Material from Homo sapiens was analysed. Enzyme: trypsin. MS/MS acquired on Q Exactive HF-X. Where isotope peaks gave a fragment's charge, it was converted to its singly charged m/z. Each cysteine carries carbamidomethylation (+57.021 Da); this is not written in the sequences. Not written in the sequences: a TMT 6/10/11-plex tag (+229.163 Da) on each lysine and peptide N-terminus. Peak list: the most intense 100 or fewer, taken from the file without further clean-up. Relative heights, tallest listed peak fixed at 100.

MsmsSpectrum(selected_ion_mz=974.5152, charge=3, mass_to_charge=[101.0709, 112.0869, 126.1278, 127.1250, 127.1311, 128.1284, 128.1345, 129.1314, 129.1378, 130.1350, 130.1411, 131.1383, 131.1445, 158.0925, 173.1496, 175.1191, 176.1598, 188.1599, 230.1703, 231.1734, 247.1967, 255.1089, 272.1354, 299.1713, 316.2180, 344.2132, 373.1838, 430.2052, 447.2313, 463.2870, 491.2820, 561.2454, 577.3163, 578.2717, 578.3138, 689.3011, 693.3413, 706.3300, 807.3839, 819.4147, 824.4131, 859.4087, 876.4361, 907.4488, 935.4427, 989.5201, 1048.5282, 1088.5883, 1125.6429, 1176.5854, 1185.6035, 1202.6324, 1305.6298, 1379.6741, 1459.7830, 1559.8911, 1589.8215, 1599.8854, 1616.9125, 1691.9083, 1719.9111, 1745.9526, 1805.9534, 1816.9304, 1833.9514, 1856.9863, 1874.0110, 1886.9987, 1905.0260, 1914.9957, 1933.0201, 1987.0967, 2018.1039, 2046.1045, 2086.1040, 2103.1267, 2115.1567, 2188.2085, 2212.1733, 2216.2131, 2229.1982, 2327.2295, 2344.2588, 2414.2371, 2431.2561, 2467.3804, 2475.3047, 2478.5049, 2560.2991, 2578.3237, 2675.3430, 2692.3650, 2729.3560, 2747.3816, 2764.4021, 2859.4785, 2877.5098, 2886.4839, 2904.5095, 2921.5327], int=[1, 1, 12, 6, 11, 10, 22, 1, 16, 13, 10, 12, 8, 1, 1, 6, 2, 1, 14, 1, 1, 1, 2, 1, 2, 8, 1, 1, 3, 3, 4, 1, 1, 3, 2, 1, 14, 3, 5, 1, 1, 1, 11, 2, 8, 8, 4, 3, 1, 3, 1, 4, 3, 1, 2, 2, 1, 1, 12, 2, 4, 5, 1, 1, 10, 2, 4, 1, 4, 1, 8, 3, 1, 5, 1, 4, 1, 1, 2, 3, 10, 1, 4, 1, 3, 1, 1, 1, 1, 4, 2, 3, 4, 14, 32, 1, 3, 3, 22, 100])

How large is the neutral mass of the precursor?
Neutral mass: 2920.524 Da; formula: (m/z − 1.00728) × 3.

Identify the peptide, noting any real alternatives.
NFSDNQLQEGKNVIGLQMGTNR, 0.99

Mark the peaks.
175.1191 is y1 | 447.2313 is y4 | 578.2717 is y5 | 706.3300 is y6 | 819.4147 is y7 | 876.4361 is y8 | 989.5201 is y9 | 1088.5883 is y10 | 1202.6324 is y11 | 1559.8911 is y12 | 1616.9125 is y13 | 1745.9526 is y14 | 1874.0110 is y15 | 1987.0967 is y16 | 2115.1567 is y17 | 2229.1982 is y18 | 2431.2561 is y20 | 2578.3237 is y21 | 344.2132 is b1 | 491.2820 is b2 | 578.3138 is b3 | 693.3413 is b4 | 807.3839 is b5 | 935.4427 is b6 | 1048.5282 is b7 | 1176.5854 is b8 | 1305.6298 is b9 | 1719.9111 is b11 | 1833.9514 is b12 | 1933.0201 is b13 | 2046.1045 is b14 | 2103.1267 is b15 | 2216.2131 is b16 | 2344.2588 is b17 | 2475.3047 is b18 | 158.0925 is y1-NH3 | 272.1354 is y2-NH3 | 373.1838 is y3-NH3 | 430.2052 is y4-NH3 | 561.2454 is y5-NH3 | 689.3011 is y6-NH3 | 859.4087 is y8-NH3 | 1185.6035 is y11-NH3 | 1599.8854 is y13-NH3 | 1856.9863 is y15-NH3 | 2212.1733 is y18-NH3 | 2414.2371 is y20-NH3 | 2560.2991 is y21-H2O | 1816.9304 is b12-NH3 | 1914.9957 is b13-H2O | 2086.1040 is b15-NH3 | 2327.2295 is b17-NH3 | 316.2180 is a1 | 463.2870 is a2 | 907.4488 is a6 | 1691.9083 is a11 | 1805.9534 is a12 | 1905.0260 is a13 | 2018.1039 is a14 | 2188.2085 is a16 | 2921.5327 is parent | 299.1713 is int(GLQ) | 101.0709 is imm(Q) | 112.0869 is imm(R-NH3) | 230.1703 is intact tag | 126.1278 is tag reporter | 127.1250 is tag reporter | 127.1311 is tag reporter | 128.1284 is tag reporter | 128.1345 is tag reporter | 129.1314 is tag reporter | 129.1378 is tag reporter | 130.1350 is tag reporter | 130.1411 is tag reporter | 131.1383 is tag reporter | 131.1445 is tag reporter | 231.1734 is intact tag 13C

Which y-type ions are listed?
y1, y4, y5, y6, y7, y8, y9, y10, y11, y12, y13, y14, y15, y16, y17, y18, y20 and y21.

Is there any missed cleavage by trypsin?
1 skipped, after K11.

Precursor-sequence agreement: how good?
Calc. m/z 974.5150, error +0.2 ppm.